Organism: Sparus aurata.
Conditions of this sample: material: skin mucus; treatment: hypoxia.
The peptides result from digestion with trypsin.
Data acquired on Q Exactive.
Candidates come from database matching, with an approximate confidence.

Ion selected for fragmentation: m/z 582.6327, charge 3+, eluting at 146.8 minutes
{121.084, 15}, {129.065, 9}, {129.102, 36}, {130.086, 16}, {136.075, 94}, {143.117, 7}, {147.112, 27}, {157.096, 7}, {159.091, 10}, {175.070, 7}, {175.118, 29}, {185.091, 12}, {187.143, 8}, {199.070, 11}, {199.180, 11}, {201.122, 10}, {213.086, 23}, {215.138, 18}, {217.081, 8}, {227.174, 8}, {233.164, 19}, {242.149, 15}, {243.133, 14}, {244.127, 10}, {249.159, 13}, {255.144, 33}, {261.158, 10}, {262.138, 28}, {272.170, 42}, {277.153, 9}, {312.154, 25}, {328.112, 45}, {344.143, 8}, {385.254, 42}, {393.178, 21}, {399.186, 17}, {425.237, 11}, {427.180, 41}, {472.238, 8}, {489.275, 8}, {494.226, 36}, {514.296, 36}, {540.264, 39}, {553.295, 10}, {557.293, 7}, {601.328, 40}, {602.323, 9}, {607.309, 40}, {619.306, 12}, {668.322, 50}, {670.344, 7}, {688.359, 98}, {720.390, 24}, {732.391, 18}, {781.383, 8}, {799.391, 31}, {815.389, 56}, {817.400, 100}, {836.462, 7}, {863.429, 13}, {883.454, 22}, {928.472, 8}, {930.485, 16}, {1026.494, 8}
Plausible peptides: {"LFKDDIMYLLTMDK": "almost certain, 99%"}
Modified residues: none
Bond coverage: 10 of 13
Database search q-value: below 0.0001
Species: Sparus aurata
Residues whose order the peaks leave open: L1-F2, K3-D5
Peak labels: 147.112 = y1; 262.138 = y2; 393.178 = y3; 494.226 = y4; 607.309 = y5; 720.390 = y6; 883.454 = y7; 261.158 = b2; 619.306 = b5; 732.391 = b6; 863.429 = b7; 1026.494 = b8; 129.102 = y1-H2O; 130.086 = y1-NH3; 244.127 = y2-H2O; 233.164 = a2; 344.143 = internal DDI; 472.238 = internal KDDI; 136.075 = immonium Y
Looks chimeric with: DPDVLQFLESSELPR [z=3] - 175.118 = y1; 213.086 = b2; 272.170 = y2; 328.112 = b3; 385.254 = y3; 427.180 = b4; 514.296 = y4; 540.264 = b5; 601.328 = y5; 668.322 = b6; 688.359 = y6; 815.389 = b7; 817.400 = y7; 928.472 = b8; 930.485 = y8